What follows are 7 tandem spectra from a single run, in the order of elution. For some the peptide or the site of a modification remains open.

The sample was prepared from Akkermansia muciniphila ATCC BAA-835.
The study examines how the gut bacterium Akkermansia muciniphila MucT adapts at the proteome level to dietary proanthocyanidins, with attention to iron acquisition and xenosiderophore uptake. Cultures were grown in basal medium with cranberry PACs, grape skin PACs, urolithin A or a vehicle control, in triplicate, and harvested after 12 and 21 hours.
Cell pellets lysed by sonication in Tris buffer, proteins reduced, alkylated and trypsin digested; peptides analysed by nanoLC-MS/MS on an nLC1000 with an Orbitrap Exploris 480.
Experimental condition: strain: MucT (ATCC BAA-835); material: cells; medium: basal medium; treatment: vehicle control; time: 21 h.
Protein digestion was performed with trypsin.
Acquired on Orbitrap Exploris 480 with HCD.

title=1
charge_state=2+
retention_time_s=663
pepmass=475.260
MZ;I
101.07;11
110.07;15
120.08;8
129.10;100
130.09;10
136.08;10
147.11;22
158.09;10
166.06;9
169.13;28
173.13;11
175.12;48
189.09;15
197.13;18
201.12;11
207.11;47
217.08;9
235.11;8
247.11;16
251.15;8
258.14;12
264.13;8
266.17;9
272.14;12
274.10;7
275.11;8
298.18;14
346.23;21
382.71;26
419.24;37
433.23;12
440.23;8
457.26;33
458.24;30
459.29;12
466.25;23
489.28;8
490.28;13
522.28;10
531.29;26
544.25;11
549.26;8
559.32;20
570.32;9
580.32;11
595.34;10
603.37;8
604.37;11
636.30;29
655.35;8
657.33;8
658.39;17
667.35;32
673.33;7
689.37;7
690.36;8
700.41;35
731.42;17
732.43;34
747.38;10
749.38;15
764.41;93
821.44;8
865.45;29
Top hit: QYAQALQK
Conf.: 90%
Could also be: none
Theoretical neutral mass: 948.5029 Da
Explained peaks: y1 (147.11), y4 (459.29), y6 (658.39), y7 (821.44), y1-H2O (129.10), y1-NH3 (130.09), y2-NH3 (258.14), y5-NH3 (570.32), b2-NH3 (275.11), b5-H2O (544.25), b6-H2O (657.33), a1 (101.07), a2 (264.13), p-H2O 2+ (466.25), Y immonium (136.08)
Likely interfering peptide: SFKPVTPSNRYK, 3+, precursor 475.26. Ions: b2 (235.11), b5 (559.32), y4 (580.32), y5 (667.35), y6 (764.41), y7 (865.45)

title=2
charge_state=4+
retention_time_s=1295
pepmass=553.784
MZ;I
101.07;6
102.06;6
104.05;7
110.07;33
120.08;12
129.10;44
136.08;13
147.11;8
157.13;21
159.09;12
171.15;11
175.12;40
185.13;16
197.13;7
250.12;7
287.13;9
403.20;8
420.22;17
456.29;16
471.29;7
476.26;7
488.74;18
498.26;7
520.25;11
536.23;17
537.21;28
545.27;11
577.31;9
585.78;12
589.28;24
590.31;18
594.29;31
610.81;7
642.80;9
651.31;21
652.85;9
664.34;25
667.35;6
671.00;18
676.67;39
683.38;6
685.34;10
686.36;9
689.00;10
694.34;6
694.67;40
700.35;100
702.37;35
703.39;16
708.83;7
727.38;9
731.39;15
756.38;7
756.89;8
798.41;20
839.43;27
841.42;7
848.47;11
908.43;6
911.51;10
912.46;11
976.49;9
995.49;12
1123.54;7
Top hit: IALRINDDNPNHHLWNNR
Conf.: 99%
Could also be: none
Theoretical neutral mass: 2211.1046 Da
Explained peaks: y1 (175.12), y3 (403.20), y4 (589.28), y5 (702.37), y6 (839.43), y6 2+ (420.22), y7 (976.49), y7 2+ (488.74), y9 2+ (594.29), y10 2+ (651.31), y11 2+ (708.83), y16 3+ (676.67), y17 3+ (700.35), b2 (185.13), y5-NH3 (685.34), y9-NH3 2+ (585.78), y10-NH3 2+ (642.80), a2 (157.13), H immonium (110.07), W immonium (159.09)

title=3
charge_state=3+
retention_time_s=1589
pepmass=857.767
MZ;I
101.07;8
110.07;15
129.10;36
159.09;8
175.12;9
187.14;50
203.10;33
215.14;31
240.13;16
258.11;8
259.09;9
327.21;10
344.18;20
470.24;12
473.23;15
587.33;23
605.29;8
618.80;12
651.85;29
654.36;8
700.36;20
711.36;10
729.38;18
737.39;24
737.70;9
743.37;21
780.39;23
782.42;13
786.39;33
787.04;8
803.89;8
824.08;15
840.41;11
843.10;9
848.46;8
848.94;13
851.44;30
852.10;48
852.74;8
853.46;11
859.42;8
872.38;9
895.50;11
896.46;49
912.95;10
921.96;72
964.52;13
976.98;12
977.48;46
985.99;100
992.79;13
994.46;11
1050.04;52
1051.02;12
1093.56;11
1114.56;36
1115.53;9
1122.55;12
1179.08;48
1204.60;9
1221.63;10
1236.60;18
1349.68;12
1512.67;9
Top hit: TLEEKQEPQADESRLAQGLWSR
Conf.: 90%
Could also be: none
Theoretical neutral mass: 2570.2725 Da
Explained peaks: y1 (175.12), y10 2+ (587.33), y11 2+ (651.85), y16 2+ (921.96), y17 2+ (985.99), y18 2+ (1050.04), y19 2+ (1114.56), y19 3+ (743.37), y20 2+ (1179.08), y20 3+ (786.39), y21 3+ (824.08), b2 (215.14), b3 (344.18), b4 (473.23), b6 (729.38), b17 2+ (977.48), y12-H2O 2+ (700.36), y16-H2O 2+ (912.95), y17-H2O 2+ (976.98), b7-H2O (840.41), a2 (187.14), p-NH3 3+ (852.10), int. QE (258.11), int. EE (259.09), Q immonium (101.07), W immonium (159.09)

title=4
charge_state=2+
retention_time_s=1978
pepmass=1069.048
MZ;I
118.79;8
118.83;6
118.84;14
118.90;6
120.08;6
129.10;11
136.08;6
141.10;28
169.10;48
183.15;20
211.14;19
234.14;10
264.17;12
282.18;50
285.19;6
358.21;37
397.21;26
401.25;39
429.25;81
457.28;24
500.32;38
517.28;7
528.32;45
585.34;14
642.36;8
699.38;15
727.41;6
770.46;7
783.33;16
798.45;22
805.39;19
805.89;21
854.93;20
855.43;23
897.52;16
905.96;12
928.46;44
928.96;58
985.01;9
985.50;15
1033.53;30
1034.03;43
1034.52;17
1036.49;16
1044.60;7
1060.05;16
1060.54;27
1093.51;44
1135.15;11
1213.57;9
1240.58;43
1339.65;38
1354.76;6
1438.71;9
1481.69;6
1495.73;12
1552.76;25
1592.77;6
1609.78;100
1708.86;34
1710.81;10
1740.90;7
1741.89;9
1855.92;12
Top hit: LFPNLYHFEEYGVPQKR
Conf.: 60%
Could also be: another sequence or form (confidence 40%)
Explained peaks: y4 (528.32), y12 (1552.76), b3 (358.21), b5 (585.34), b13 (1609.78), b13 2+ (805.39), b13-NH3 (1592.77), p-H2O 2+ (1060.05), p-NH3 2+ (1060.54), F immonium (120.08), Y immonium (136.08), b13 2+ isotope (805.89)

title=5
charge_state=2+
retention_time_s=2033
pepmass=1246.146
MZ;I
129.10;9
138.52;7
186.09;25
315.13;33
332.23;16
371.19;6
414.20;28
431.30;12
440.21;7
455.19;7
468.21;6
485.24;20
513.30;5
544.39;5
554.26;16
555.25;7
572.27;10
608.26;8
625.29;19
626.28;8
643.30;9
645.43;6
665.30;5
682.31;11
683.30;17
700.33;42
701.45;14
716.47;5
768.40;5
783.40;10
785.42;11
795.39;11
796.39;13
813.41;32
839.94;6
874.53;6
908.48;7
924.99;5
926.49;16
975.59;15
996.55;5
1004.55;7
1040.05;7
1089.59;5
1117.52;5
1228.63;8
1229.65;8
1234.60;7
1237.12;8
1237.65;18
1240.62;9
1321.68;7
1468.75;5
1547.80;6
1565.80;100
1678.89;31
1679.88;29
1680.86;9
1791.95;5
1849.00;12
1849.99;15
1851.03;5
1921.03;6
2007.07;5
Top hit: NAEVASAGILPFCQDTGTATIVGKK
Conf.: 99%
Could also be: none
Theoretical neutral mass: 2490.2788 Da
Explained peaks: y3 (332.23), y4 (431.30), y5 (544.39), y6 (645.43), y7 (716.47), y9 (874.53), y10 (975.59), y13 (1321.68), y14 (1468.75), y15 (1565.80), y15 2+ (783.40), y16 (1678.89), y16 2+ (839.94), y17 (1791.95), y18 (1849.00), y18 2+ (924.99), y20 (2007.07), b2 (186.09), b3 (315.13), b4 (414.20), b5 (485.24), b6 (572.27), b7 (643.30), b8 (700.33), b9 (813.41), b10 (926.49), y1-H2O (129.10), y15-H2O (1547.80), b5-NH3 (468.21), b6-H2O (554.26), b6-NH3 (555.25), b7-H2O (625.29), b7-NH3 (626.28), b8-H2O (682.31), b8-NH3 (683.30), b9-H2O (795.39), b9-NH3 (796.39), b10-H2O (908.48), a9 (785.42), p-NH3 2+ (1237.65), int. AEVA (371.19), y18 isotope (1849.99)

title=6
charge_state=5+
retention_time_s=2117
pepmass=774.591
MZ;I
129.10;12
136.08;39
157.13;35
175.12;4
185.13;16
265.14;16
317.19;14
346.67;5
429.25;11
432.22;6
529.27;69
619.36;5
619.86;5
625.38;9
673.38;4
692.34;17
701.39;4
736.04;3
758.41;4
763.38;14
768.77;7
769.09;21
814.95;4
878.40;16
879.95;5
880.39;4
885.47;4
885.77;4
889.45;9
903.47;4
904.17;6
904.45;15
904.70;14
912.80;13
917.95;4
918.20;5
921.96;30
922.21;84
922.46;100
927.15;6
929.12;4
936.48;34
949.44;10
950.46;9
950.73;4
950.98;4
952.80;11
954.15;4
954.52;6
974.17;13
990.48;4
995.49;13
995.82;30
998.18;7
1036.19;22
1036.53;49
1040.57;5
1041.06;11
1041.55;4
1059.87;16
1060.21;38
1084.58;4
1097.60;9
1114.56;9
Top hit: ALAVRNPYQAMAVYDRLRDGYPGSAALADAYPDAAR
Conf.: 90%
Could also be: none
Theoretical neutral mass: 3867.9115 Da
Explained peaks: y1 (175.12), y3 (317.19), y4 (432.22), y5 (529.27), y5 2+ (265.14), y6 (692.34), y6 2+ (346.67), y7 (763.38), y8 (878.40), y9 (949.44), y21 3+ (736.04), y26 3+ (929.12), y27 3+ (952.80), y28 3+ (995.49), b2 (185.13), b6 (625.38), b25 3+ (912.80), b26 3+ (936.48), b27 3+ (974.17), b29 3+ (1036.19), b30 3+ (1059.87), a2 (157.13), Y immonium (136.08), y28 3+ isotope (995.82), b29 3+ isotope (1036.53), b30 3+ isotope (1060.21)

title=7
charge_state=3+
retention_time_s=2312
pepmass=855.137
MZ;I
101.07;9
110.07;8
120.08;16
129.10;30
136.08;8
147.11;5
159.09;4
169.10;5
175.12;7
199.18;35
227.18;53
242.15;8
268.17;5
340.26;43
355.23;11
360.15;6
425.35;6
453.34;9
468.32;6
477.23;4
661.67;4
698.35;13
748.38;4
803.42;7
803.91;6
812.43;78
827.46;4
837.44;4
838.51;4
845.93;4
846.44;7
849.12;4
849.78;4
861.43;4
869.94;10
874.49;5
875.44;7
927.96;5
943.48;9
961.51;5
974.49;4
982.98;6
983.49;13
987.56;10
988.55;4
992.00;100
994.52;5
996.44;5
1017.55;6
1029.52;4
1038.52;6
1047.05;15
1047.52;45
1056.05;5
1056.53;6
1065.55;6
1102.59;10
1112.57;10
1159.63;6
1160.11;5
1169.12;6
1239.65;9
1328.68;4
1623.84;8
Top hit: LILIQPFDPSTVHDIGRAINESK
Conf.: 99%
Could also be: none
Theoretical neutral mass: 2562.3806 Da
Explained peaks: y1 (147.11), y4 (477.23), y8 (874.49), y9 (987.56), y10 (1102.59), y11 (1239.65), y15 (1623.84), y15 2+ (812.43), y16 2+ (869.94), y17 2+ (943.48), y18 2+ (992.00), y20 2+ (1112.57), y21 2+ (1169.12), b2 (227.18), b3 (340.26), b4 (453.34), y1-H2O (129.10), y15-H2O 2+ (803.42), y15-NH3 2+ (803.91), y16-NH3 2+ (861.43), y18-H2O 2+ (982.98), y18-NH3 2+ (983.49), y19-NH3 2+ (1047.52), y21-H2O 2+ (1160.11), a2 (199.18), a4 (425.35), p-H2O 3+ (849.12), int. IQ (242.15), int. LIQ (355.23), int. ILIQ (468.32), Q immonium (101.07), H immonium (110.07), F immonium (120.08)